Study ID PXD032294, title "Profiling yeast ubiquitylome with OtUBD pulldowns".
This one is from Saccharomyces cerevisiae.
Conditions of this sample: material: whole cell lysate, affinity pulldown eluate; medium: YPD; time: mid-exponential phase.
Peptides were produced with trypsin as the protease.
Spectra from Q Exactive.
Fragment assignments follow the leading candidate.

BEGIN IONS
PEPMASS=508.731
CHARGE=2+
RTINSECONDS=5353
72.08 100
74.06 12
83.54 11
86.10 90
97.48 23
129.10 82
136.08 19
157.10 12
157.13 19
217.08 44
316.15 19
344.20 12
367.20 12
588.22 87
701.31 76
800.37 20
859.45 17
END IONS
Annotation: 588.22 is y(4) | 701.31 is y(5) +L | 800.37 is y(6) +V | 217.08 is b(2) +TD | 316.15 is b(3) +V | 74.06 is a(1) | 72.08 is immonium V | 86.10 is immonium L/I | 136.08 is immonium Y
Candidate sequences: {"TDVLYC(+45.99)TR": "high, 90%"}
Modified residues: methylthio (MMTS) blocking on C6 | Elemental formula: C42H69N11O14S2 | Backbone bonds with an ion: 3 of 7 | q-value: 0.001 | Source protein: Multifunctional protein URA2 (URA2, P07259) | Position in protein: 2127-2134 | Organism: Saccharomyces cerevisiae | Residues the ladder does not order: T1-D2, Y5-R8